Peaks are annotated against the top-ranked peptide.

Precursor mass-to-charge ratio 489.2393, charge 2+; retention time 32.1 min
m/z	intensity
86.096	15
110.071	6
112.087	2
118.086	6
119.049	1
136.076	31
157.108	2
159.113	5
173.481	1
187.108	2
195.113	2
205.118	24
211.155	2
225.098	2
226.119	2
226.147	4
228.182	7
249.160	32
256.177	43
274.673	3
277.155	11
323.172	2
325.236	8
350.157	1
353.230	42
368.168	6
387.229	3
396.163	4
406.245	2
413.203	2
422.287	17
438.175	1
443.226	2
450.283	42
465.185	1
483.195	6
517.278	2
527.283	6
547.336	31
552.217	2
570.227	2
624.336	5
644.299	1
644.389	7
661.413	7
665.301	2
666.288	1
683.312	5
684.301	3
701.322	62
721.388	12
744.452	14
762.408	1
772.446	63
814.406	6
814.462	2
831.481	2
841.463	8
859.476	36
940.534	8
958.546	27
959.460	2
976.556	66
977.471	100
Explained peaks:
- 977.471: precursor
- 701.322: y7
- 249.160: a2
- 136.076: Imm-Y
- 86.096: Imm-L/I
- 277.155: b2
- 110.071: Imm-H
- 814.406: y8
- 683.312: y7-H2O
- 396.163: int GSNH
- 684.301: y7-NH3
- 443.226: y4
- 644.299: y6
Matches:
- YIGSNHSSL (prob. 80%)
- YLGSNHISS (prob. 15%)
Observed mass: 976.464 Da
Likely also present: RVPPPPQSV (2+), giving y1 118.086, y2 205.118, b2 256.177, b3 353.230, b4 450.283, y5 527.283, b5 547.336, y6 624.336, b6 644.389, y7 721.388, b7 772.446, b8 859.476

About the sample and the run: The sample under study is from Homo sapiens. Experimental condition: run type: fraction series; strain: SK-N-MC expressing HLA-A*02:01; material: cells; health: Ewing sarcoma; treatment: untreated; extract: HLA class I peptides (bb7.2 immunoprecipitation); fraction: 2. The experiment did not involve protease digestion of the sample. Data acquired on Orbitrap Fusion.